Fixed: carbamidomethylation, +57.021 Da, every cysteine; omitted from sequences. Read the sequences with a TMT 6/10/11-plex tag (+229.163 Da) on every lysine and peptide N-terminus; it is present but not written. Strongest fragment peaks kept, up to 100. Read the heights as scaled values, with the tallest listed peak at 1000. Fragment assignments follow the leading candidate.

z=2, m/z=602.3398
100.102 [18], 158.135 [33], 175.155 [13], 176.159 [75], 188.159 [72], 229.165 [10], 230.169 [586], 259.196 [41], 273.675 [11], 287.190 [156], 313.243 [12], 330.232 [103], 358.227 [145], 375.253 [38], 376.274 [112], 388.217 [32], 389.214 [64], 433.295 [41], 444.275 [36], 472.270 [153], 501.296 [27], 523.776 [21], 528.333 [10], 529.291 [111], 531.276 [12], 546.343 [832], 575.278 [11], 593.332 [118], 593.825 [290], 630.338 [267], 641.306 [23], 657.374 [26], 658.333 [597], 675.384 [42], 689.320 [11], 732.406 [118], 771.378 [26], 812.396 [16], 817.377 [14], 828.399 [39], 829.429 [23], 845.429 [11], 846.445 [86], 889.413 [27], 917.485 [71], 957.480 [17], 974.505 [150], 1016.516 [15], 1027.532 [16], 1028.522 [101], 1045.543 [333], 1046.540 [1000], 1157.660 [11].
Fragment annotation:
- 230.169: intact tag
- 259.196: a(1)
- 287.190: b(1)
- 330.232: a(2)
- 358.227: b(2)
- 376.274: y(1)
- 433.295: y(2)
- 444.275: a(3)
- 472.270: b(3)
- 501.296: a(4)
- 528.333: y(3)-H2O
- 529.291: b(4)
- 546.343: y(3)
- 593.332: prec-H2O(2+)
- 593.825: prec-NH3(2+)
- 630.338: a(5)
- 641.306: b(5)-NH3
- 657.374: y(4)-H2O
- 658.333: b(5)
- 675.384: y(4)
- 732.406: y(5)
- 771.378: b(6)
- 828.399: b(7)
- 829.429: y(6)-NH3
- 846.445: y(6)
- 917.485: y(7)
Likeliest peptide: GANGEP(+15.99)GK (prob. 90%)
Modifications: oxidation on P6 | Formula: C45[13C]8H88N12[15N]2O17 | Bond coverage: 7 of 7 | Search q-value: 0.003 | From protein: Uncharacterized protein (NEMVEDRAFT_v1g204742, A7S046) | Location: 549-556 | Taxon: Nematostella vectensis | Measured neutral mass: 1202.665 Da | Order taken from the database: none

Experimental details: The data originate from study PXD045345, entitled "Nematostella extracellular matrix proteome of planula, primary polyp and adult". The sample is from Nematostella vectensis. Conditions of this sample: material: decellularized mesoglea (extracellular matrix). The enzyme used for digestion was trypsin. The measurements were made on Q Exactive.